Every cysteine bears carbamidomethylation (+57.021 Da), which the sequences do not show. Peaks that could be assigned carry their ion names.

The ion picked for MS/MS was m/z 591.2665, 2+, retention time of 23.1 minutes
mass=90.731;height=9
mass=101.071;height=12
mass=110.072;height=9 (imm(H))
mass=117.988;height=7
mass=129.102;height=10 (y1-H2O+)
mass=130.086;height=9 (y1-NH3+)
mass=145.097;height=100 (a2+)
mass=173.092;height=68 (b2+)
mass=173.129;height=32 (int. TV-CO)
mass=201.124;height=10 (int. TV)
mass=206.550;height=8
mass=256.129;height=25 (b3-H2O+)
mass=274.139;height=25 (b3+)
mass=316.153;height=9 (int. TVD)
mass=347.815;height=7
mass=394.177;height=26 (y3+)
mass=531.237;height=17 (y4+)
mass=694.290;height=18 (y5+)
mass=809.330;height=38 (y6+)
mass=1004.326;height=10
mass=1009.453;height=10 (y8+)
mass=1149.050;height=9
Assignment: TATVDYHSCK
How sure: 0.99
Mods: only the fixed ones; Calculated monoisotopic mass: 1180.5183 Da; Error: +0.1 ppm; Bond coverage: 6 of 9; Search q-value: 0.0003; Organism: Chlamydomonas reinhardtii; Precursor neutral mass: 1180.518 Da

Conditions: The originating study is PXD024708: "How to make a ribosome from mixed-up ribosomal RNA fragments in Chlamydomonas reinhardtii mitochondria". Biological source: Chlamydomonas reinhardtii. Proteolytic enzyme: trypsin. Source instrument: Q Exactive.